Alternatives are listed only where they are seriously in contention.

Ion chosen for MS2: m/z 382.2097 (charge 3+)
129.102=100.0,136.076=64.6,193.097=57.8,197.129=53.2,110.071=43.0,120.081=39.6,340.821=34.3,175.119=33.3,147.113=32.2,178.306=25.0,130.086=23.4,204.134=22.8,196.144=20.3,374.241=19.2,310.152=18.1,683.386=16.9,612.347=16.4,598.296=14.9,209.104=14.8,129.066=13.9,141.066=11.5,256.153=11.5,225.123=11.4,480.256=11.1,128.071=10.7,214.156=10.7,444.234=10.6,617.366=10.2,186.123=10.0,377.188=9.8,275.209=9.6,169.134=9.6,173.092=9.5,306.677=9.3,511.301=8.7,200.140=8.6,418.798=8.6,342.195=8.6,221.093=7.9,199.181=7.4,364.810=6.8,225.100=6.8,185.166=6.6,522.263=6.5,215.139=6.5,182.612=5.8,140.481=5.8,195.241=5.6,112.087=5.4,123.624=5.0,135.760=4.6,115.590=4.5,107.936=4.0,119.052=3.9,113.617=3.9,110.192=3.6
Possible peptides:
  QLGYATHAVGK (confidence 99%)
Modifications: none; Monoisotopic mass: 1143.6037 Da; Matched intensity: 46%; Observed mass: 1143.607 Da
Peak assignments:
m/z 129.102: y1-H2O
m/z 136.076: imm. Y
m/z 110.071: imm. H
m/z 147.113: y1
m/z 130.086: y1-NH3
m/z 204.134: y2
m/z 374.241: y4
m/z 310.152: ATH internal
m/z 683.386: y7
m/z 612.347: y6
m/z 256.153: y5^2+
m/z 225.123: b2-NH3
m/z 214.156: a2
m/z 186.123: y2-H2O
m/z 377.188: b7-H2O^2+
m/z 306.677: y6^2+
m/z 511.301: y5
m/z 342.195: y7^2+

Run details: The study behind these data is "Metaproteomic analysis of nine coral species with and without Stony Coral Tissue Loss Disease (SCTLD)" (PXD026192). Sample details: organism: Pseudodiploria clivosa; material: coral nubbin (tissue with skeleton). Protease: trypsin. The instrument used was Orbitrap Fusion Lumos.